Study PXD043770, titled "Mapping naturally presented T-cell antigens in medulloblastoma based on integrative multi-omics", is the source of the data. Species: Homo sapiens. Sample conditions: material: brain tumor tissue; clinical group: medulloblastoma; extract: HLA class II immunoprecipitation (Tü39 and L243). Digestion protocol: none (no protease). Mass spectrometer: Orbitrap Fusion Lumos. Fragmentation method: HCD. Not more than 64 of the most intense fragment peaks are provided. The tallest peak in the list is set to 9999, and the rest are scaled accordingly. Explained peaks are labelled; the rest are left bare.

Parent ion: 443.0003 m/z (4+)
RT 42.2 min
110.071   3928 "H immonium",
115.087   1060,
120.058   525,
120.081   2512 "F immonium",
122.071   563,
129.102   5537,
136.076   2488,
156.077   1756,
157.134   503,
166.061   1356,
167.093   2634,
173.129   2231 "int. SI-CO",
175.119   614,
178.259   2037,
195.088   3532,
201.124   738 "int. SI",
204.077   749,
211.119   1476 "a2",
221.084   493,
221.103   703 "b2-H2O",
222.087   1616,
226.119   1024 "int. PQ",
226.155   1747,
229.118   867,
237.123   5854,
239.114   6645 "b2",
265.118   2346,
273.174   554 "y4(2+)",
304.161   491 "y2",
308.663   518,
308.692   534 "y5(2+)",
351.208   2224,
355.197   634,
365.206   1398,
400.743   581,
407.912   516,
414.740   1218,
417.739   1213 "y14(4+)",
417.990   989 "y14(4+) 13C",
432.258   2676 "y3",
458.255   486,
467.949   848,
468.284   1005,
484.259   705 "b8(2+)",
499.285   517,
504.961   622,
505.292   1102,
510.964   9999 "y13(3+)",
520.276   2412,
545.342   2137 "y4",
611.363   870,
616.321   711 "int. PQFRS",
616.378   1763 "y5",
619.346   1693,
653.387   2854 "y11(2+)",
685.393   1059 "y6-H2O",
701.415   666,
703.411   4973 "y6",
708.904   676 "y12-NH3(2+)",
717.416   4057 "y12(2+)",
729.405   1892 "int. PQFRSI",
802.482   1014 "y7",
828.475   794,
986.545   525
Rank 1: THPQFRSIVSALKRE
Reliability: 0.99
Lower-ranked matches: none
PTMs: none
Calculated mass: 1767.9744 Da
Matched intensity: 51%
Bond coverage: 10 of 14
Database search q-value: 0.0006
Measured neutral mass: 1767.972 Da
Order not fixed by the main ion series: F5-I8, R14-E15